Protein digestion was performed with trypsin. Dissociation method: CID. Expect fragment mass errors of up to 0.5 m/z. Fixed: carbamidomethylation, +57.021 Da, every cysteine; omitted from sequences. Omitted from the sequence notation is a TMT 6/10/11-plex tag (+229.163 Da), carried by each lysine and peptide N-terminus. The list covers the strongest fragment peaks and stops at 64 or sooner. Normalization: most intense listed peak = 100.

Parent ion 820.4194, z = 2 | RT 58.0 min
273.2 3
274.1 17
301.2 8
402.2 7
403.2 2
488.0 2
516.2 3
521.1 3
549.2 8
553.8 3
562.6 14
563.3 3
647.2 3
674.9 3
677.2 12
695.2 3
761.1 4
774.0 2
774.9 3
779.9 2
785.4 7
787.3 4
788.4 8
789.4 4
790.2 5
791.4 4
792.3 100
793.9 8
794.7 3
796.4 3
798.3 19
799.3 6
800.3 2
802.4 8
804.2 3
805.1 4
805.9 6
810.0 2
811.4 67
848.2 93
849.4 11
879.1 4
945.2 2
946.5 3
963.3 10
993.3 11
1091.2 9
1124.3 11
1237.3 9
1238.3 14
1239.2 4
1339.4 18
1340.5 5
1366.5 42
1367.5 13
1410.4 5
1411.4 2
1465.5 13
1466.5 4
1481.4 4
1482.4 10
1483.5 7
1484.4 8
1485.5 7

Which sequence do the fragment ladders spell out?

For precursor m/z 820.4194 and charge 2+: neutral mass 1638.824 Da.

y ladder as read from the C-terminus, with water plus a proton (19.018) as the base:
y2 274.1: +255.1 = a gap, perhaps R + V
y4 516.2: +242.1 = a gap, perhaps E + L/I, or N + Q
y5 647.2: +131.0 = M
y7 848.2: +201.0 = a gap, perhaps N + S
y8 963.3: +115.1 = D
y9 1091.2: +127.9 = Q
y10 1238.3: +147.1 = F
y11 1339.4: +101.1 = T
From the last y ion to the whole peptide (MH+): 300.4 = A with the terminal +229.16

b ladder from the N-terminus, baseline proton = 1.007:
b1 301.2: +300.2 = A with the terminal +229.16
b3 549.2: +248.0 = a gap, perhaps F + T, or M(+15.99) + T
b4 677.2: +128.0 = Q
b5 792.3: +115.1 = D
b6 879.1: +86.8 = S
b7 993.3: +114.2 = N
b8 1124.3: +131.0 = M
b9 1237.3: +113.0 = L/I
b10 1366.5: +129.2 = E
b11 1465.5: +99.0 = V
From the final b ion to the full peptide (MH+, water subtracted): 156.3 = R

The match is ATFQDSNMLEVR (calculated mass 1638.824 Da). The masses do not tell L from I, so that choice is not read from the ladders.

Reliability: 99%
Fragment assignments:
ion	m/z
a1	273.2
y2	274.1
b1	301.2
y4	516.2
a3	521.1
b3	549.2
y5	647.2
b4	677.2
b5	792.3
precursor-H2O(2+)	811.4
y7	848.2
y7 13C	849.4
b6	879.1
y8-H2O	945.2
y8	963.3
b7	993.3
y9	1091.2
b8	1124.3
b9	1237.3
y10	1238.3
y10 13C	1239.2
y11	1339.4
y11 13C	1340.5
b10	1366.5
b10 13C	1367.5
b11	1465.5
b11 13C	1466.5